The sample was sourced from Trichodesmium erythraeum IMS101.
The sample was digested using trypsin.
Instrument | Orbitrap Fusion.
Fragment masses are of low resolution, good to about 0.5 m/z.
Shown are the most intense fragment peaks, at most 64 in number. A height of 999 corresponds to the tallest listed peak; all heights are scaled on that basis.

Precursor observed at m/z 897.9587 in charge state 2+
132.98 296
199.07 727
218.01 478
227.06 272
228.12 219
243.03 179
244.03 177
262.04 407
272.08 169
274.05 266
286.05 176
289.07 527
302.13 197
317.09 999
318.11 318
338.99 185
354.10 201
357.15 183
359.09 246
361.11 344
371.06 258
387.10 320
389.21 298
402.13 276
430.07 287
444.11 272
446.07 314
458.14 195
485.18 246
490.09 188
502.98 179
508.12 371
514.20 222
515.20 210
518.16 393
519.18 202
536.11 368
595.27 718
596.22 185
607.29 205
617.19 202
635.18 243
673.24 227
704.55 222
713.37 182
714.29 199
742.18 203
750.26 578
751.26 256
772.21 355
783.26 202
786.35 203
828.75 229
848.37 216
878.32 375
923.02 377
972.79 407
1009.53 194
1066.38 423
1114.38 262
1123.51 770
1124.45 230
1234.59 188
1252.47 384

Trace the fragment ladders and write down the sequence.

With m/z 897.9587 and charge 2+, the precursor has a neutral mass of 1793.903 Da.

y ions in order from the C-terminus, measured from water plus a proton (19.018):
y2 262.04: +243.02 = a gap that could be D + K/Q, or E + N, or G + W, or R + S
y3 361.11: +99.07 = V
y4 508.12: +147.01 = F
y5 595.27: +87.15 = S
y6 742.18: +146.91 = F
y 1009.53: +267.35 = an unresolved gap
y 1066.38: +56.85 = G
y 1123.51: +57.13 = G
y 1252.47: +128.96 = E
MH+ exceeds the last y ion by 542.44, corresponding to an unresolved gap

b series, N-terminal end first, starting from the mass of a proton (1.007):
b2 227.06: +226.05 = a gap that could be E + P, or L/I + L/I
b3 387.10: +160.04 = C(+57.02)
b4 444.11: +57.01 = G
b 786.35: +342.24 = a gap that could be R + W

From b 444.11, y 1252.47 and the neutral mass: 99.34 = V

What the steps support is [226.05]C(cam)GVEGG[267.35]FSFV[243.02]; they leave the rest open.

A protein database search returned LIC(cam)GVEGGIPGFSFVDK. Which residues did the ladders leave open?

LI weighs 226.168, for the gap of 226.05.
IPG weighs 267.158, for the gap of 267.35.
DK weighs 243.122, for the gap of 243.02.
Total: 1793.902 Da calculated, 1793.903 Da from the precursor.

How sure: 99%
Ions assigned:
y11 1123.51
a2 199.07
y5 595.27
y10 1066.38
y2 262.04
y12 1252.47
y4 508.12
y3 361.11
b3 387.10
b2 227.06
b4 444.11
a3 359.09
y11 isotope 1124.45
y6 742.18
b8 786.35
y9 1009.53
y4-H2O 490.09
y5 isotope 596.22